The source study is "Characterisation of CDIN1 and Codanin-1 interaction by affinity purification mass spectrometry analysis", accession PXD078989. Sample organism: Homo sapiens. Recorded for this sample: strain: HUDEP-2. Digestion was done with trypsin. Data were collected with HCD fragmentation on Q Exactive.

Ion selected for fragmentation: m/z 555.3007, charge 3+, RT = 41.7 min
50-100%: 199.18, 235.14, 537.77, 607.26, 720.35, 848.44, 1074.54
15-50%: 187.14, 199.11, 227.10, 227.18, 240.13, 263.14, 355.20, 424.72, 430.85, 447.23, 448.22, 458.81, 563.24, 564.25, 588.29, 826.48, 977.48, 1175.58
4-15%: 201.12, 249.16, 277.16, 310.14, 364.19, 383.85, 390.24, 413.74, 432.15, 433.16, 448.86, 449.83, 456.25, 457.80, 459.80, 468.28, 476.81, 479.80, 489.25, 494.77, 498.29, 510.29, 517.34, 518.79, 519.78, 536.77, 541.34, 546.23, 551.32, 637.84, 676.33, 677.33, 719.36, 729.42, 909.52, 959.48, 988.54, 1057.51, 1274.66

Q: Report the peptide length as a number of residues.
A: It has 14 residues.

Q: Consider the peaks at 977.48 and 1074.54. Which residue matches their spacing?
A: A gap of 97.06 fits proline (P), residue mass 97.05.

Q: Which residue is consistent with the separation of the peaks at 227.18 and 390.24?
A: The spacing comes out at 163.06. That corresponds to tyrosine (Y), residue mass 163.06.

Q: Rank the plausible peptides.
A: LLYVTPEKIC(cam)ASNR
Confidence in the match: 0.99

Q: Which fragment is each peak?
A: internal TP = 199.11; a2 = 199.18; internal VT = 201.12; internal PE = 227.10; b2 = 227.18; internal YV-28 = 235.14; internal LY-28 = 249.16; internal YV = 263.14; internal LY = 277.16; internal PEK = 355.20; internal YVT = 364.19; b3 = 390.24; y7^2+ = 424.72; y4 = 447.23; internal TPEK = 456.25; internal PEKI = 468.28; y8^2+ = 489.25; y9^2+ = 537.77; y10^2+ = 588.29; y5 = 607.26; y12^2+ = 719.36; y6 = 720.35; y7 = 848.44; y8-18 = 959.48; y8 = 977.48; y9-17 = 1057.51; y9 = 1074.54; y10 = 1175.58; y11 = 1274.66

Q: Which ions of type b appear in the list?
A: b2 and b3.